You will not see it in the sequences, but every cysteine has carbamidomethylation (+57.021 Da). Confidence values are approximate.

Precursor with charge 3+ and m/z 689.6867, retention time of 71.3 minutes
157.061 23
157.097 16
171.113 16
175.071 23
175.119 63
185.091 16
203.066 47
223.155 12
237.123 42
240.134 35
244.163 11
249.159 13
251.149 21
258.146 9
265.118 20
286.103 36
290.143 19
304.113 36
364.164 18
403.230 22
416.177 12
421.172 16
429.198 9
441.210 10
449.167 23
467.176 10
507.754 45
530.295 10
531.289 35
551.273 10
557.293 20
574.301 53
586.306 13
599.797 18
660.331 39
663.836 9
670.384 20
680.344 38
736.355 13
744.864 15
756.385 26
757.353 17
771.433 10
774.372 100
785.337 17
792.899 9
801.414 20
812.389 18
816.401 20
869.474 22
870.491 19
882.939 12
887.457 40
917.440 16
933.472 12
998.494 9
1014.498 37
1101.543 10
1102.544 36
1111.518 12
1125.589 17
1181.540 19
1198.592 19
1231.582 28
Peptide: AQKLEGEIPSPTNQPLGCK 0.99
Precursor error: -4.0 ppm; Source protein: Oligopeptide ABC transporter, ATP-binding protein (SPO0702, Q5LVJ9); Position in protein: 274-292; Neutral mass: 2066.038 Da; Order not fixed by the main ion series: Q2-E7, N13-Q14, P15-L16, G17-K19
Fragment annotation:
y3: 364.16
internal LEGE: 429.20
internal PTNQ: 441.21
y9++: 507.75
y10++: 551.27
y5: 574.30
y11++: 599.80
b7: 756.39
y7: 816.40
b8: 869.47
y8: 917.44
y18++: 998.49
y9: 1014.50
y10: 1101.54
y11-NH3: 1181.54
y11: 1198.59
Another precursor seems to contribute: SDTYIEKESQINEQIDR, charge 3, m/z 689.99; its peaks: y1 175.12, b2 203.07, y2 290.14, b3 304.11, y3 403.23, b4 467.18, y4 531.29, y5 660.33, y6 774.37, y7 887.46, y9 1102.54, y10 1231.58

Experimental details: Species in the dataset: Alteromonas macleodii and Ruegeria pomeroyi DSS-3. Sample details: strain: DSS-3; material: cells; medium: acetate. The proteins had been digested by trypsin. The experiment used Orbitrap Fusion as its mass spectrometer.